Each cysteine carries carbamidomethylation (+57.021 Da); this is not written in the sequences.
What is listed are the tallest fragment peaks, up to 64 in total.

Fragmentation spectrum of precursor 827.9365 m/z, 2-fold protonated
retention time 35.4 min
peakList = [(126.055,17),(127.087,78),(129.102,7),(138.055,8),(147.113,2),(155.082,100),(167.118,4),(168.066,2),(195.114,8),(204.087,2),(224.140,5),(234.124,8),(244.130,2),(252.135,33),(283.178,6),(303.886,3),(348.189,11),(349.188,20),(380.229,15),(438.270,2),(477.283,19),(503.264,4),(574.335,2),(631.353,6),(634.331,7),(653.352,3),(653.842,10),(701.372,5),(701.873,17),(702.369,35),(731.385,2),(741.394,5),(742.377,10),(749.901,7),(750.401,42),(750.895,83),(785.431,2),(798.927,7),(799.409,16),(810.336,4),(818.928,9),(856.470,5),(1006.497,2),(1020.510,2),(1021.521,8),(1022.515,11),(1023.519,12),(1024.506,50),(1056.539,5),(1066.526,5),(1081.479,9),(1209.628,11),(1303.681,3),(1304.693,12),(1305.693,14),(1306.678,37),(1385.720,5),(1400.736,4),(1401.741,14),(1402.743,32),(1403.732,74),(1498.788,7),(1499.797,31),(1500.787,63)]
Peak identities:
y1 +K 147.113
y4 +GGS 348.189
y8 742.377
y11 +PQG 1024.506
y13 +GK 1209.628
y14 +P 1306.678
y14²⁺ 653.842
y15 +P 1403.732
y15²⁺ 702.369
y16 +P 1500.787
y16²⁺ 750.895
b2 +GP 155.082
b3 +P 252.135
b4 +P 349.188
b6 +PG 503.264
b7 +K 631.353
b9 +PQ 856.470
y1-H2O 129.102
y11-H2O 1006.497
y15-H2O 1385.720
b3-H2O 234.124
a2 127.087
a3 224.140
prec-H2O²⁺ 818.928
int(PP-CO) 167.118
int(PP) 195.114
int(PGK) 283.178
int(PPGK) 380.229
int(PPPGK) 477.283
int(PPPPGK) 574.335
Top candidate: GPPPPGKPQGPPAQ(deam)GGSK
Confidence in the match: almost certain
Other possibilities: none found
Elemental formula: C73H115N21O23; Precursor error: +6.6 ppm; Matched intensity: 69%; Bonds covered: 10 of 17; Measured neutral mass: 1653.858 Da

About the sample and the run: The sample originates from Homo sapiens. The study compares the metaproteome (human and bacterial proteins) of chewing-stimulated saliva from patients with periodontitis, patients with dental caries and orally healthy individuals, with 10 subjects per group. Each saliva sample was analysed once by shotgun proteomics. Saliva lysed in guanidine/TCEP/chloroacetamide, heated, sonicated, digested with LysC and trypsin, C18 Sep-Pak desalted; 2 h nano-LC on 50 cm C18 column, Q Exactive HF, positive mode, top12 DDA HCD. Conditions of this sample: material: stimulated saliva; extract: LysC and trypsin digest; method: nano-LC C18 reversed phase, Q Exactive HF, top12 DDA HCD. Note that fragmentation was by HCD.